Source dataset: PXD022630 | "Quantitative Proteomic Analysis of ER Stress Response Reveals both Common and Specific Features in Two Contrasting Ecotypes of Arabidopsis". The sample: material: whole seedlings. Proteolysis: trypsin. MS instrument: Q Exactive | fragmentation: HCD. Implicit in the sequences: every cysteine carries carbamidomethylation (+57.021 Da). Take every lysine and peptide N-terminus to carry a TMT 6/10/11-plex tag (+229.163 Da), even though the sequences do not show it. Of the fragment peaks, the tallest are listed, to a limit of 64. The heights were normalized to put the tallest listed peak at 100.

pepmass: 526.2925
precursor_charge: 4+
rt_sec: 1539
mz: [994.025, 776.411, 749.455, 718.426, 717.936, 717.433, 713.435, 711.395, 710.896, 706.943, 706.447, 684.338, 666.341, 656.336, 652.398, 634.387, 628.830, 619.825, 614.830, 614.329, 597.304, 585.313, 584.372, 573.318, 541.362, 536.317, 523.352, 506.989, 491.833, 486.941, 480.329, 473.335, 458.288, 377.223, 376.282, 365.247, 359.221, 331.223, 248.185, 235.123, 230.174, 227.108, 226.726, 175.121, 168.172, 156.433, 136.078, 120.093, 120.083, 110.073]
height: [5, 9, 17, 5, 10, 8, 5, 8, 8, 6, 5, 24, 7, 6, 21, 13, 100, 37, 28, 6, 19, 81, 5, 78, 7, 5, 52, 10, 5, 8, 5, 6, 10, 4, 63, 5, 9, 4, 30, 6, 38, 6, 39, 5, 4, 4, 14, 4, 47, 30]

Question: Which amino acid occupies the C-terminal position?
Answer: Lysine, i.e. K.

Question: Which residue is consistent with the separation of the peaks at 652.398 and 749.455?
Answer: The spacing of 97.057 matches proline (P), whose residue mass is 97.053.

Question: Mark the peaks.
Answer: 376.282 = y1 +K, 523.352 = y2 +F, 652.398 = y3 +E, 749.455 = y4 +P, 359.221 = b1 +E, 458.288 = b2 +V, 573.318 = b3 +D, 585.313 = b8++, 628.830 = b9++ +S, 634.387 = y3-H2O, 619.825 = b9-H2O++, 331.223 = a1, 227.108 = int PE, 597.304 = int PLRDD, 684.338 = int PLRDDS, 120.083 = immonium F, 230.174 = tag ion

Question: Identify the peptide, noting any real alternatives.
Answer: EVDPLRDDSPPEFK (99%)

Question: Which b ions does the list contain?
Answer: b1, b2, b3, b8 and b9.

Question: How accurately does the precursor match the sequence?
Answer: +14.8 ppm, based on a calculated m/z of 526.2847.